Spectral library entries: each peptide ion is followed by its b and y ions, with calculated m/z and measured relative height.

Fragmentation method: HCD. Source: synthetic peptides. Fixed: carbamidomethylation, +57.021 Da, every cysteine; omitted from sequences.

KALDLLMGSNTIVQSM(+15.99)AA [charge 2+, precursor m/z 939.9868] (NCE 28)
161.092,6.6 = y2
200.139,4.4 = b2
308.127,60.8 = y3
313.223,12.5 = b3
395.159,100.0 = y4
428.250,23.2 = b4
523.218,68.4 = y5
541.334,31.3 = b5
572.805,28.9 = b11 2+
622.286,56.9 = y6
629.347,14.4 = b12 2+
654.419,65.0 = b6
678.881,16.1 = b13 2+
735.371,5.7 = y7
742.911,13.6 = b14 2+
785.459,65.4 = b7
786.427,41.3 = b15 2+
836.418,4.4 = y8
842.480,16.0 = b8
929.512,18.8 = b9
1043.555,13.8 = b10
1094.515,7.3 = y11
1144.603,32.6 = b11
1225.555,5.7 = y12
1257.687,71.7 = b12
1356.755,63.4 = b13
1484.814,17.0 = b14

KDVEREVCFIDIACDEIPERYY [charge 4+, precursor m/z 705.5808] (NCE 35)
182.081,46.4 = y1
244.129,2.5 = b2
345.145,1.9 = y2
364.174,30.9 = y5 2+
420.716,2.2 = y6 2+
501.246,8.2 = y3
502.254,1.9 = b12 3+
508.745,4.0 = b8 2+
582.279,8.0 = b9 2+
628.341,1.2 = b5
630.288,7.1 = y4
638.821,6.1 = b10 2+
696.335,51.5 = b11 2+
698.327,2.1 = b17 3+
727.341,100.0 = y5
752.877,15.4 = b12 2+
757.384,1.1 = b6
788.395,10.7 = b13 2+
840.425,7.0 = y6
856.452,2.6 = b7
868.411,1.7 = b14 2+
925.924,8.5 = b15 2+
969.468,3.5 = y7
990.445,3.4 = b16 2+
1016.483,1.3 = b8
1084.495,3.0 = y8
1276.635,1.2 = b10
1391.662,2.6 = b11

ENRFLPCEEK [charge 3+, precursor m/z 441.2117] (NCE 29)
147.113,8.4 = y1
274.135,2.0 = b4 2+
276.155,8.3 = y2
331.644,34.9 = y5 2+
388.186,1.1 = y6 2+
400.194,19.4 = b3
405.198,8.0 = y3
547.262,33.9 = b4
565.229,30.4 = y4
596.793,3.9 = y9 2+
660.346,16.1 = b5
662.281,100.0 = y5
775.365,0.8 = y6

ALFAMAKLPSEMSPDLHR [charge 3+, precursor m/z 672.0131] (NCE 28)
175.119,16.3 = y1
185.128,49.3 = b2
312.178,3.3 = y2
319.174,41.6 = y5 2+
332.197,45.3 = b3
362.690,22.5 = y6 2+
403.234,18.8 = b4
425.262,22.2 = y3
428.211,7.8 = y7 2+
534.274,6.8 = b5
540.289,10.1 = y4
580.313,7.9 = b11 2+
584.774,27.1 = y10 2+
605.312,11.3 = b6
637.342,90.6 = y5
641.316,14.6 = y11 2+
705.364,19.3 = y12 2+
724.374,47.7 = y6
733.407,3.7 = b7
740.882,38.4 = y13 2+
806.403,51.9 = y14 2+
841.921,74.4 = y15 2+
846.491,21.2 = b8
855.414,27.8 = y7
915.456,75.9 = y16 2+
984.457,8.0 = y8
1030.575,2.6 = b10
1071.489,9.9 = y9
1159.618,11.7 = b11
1168.542,100.0 = y10
1281.626,17.7 = y11

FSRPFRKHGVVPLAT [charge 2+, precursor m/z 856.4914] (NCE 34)
235.108,25.0 = b2
391.209,100.0 = b3
401.239,92.9 = y4
557.307,30.4 = b9 2+
606.841,55.4 = b10 2+
656.375,76.1 = b11 2+
739.441,33.2 = y13 2+
761.444,66.2 = b13 2+
782.957,79.9 = y14 2+
796.962,99.4 = b14 2+
921.552,27.1 = y9
1321.774,91.0 = y12

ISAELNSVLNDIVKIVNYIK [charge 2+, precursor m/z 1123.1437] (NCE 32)
147.113,67.8 = y1
201.123,32.1 = b2
260.197,18.1 = y2
401.203,100.0 = b4
423.260,49.2 = y3
514.287,32.1 = b5
537.303,60.5 = y4
628.330,22.7 = b6
636.372,76.1 = y5
715.362,24.4 = b7
749.456,64.0 = y6
805.462,25.4 = b15 2+
814.430,24.3 = b8
877.551,53.8 = y7
976.619,30.3 = y8
987.567,83.1 = y17 2+
1041.557,20.8 = b10
1089.703,25.7 = y9
1204.730,30.4 = y10
1318.773,61.4 = y11
1431.857,94.9 = y12
1617.957,18.4 = y14
1732.000,34.6 = y15

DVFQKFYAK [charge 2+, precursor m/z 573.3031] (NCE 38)
147.113,100.0 = y1
215.103,64.2 = b2
218.150,66.1 = y2
362.171,12.6 = b3
381.213,52.2 = y3
466.255,17.9 = y7 2+
490.230,6.7 = b4
528.282,61.8 = y4
618.325,2.7 = b5
656.377,58.6 = y5
765.393,17.1 = b6
784.435,17.9 = y6
928.456,3.3 = b7
931.504,30.1 = y7

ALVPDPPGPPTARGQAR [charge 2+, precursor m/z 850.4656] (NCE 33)
175.119,0.9 = y1
185.128,1.3 = b2
284.197,0.2 = b3
431.236,0.2 = y4
477.267,0.4 = y9 2+
505.778,0.9 = y10 2+
554.305,2.2 = y11 2+
602.831,100.0 = y12 2+
708.871,0.8 = y14 2+
758.405,0.2 = y15 2+
856.475,0.1 = y8
953.528,0.2 = y9
1010.549,0.2 = y10
1107.602,0.2 = y11
1204.655,0.8 = y12

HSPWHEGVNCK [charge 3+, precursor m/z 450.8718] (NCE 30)
147.113,41.7 = y1
225.098,100.0 = b2
307.143,42.7 = y2
323.148,61.0 = b5 2+
387.670,38.1 = b6 2+
416.180,24.8 = b7 2+
421.186,47.2 = y3
422.193,51.3 = y7 2+
465.714,14.9 = b8 2+
508.230,29.5 = b4
515.232,15.6 = y8 2+
520.255,17.0 = y4
522.736,22.2 = b9 2+
563.759,41.2 = y9 2+
577.276,91.9 = y5
607.275,50.8 = y10 2+
706.319,76.8 = y6
843.378,39.5 = y7

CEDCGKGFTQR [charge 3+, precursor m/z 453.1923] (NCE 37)
175.119,20.5 = y1
202.616,0.5 = y3 2+
276.150,0.5 = y4 2+
290.081,5.4 = b2
303.178,9.8 = y2
368.709,5.5 = y6 2+
397.219,7.4 = y7 2+
404.225,27.4 = y3
405.107,6.3 = b3
477.235,23.0 = y8 2+
534.748,9.5 = y9 2+
551.294,16.6 = y4
565.138,0.5 = b4
599.269,3.7 = y10 2+
608.315,100.0 = y5
622.160,0.4 = b5
736.410,10.2 = y6
793.432,21.0 = y7
807.276,0.4 = b7
953.462,2.3 = y8
1068.489,0.7 = y9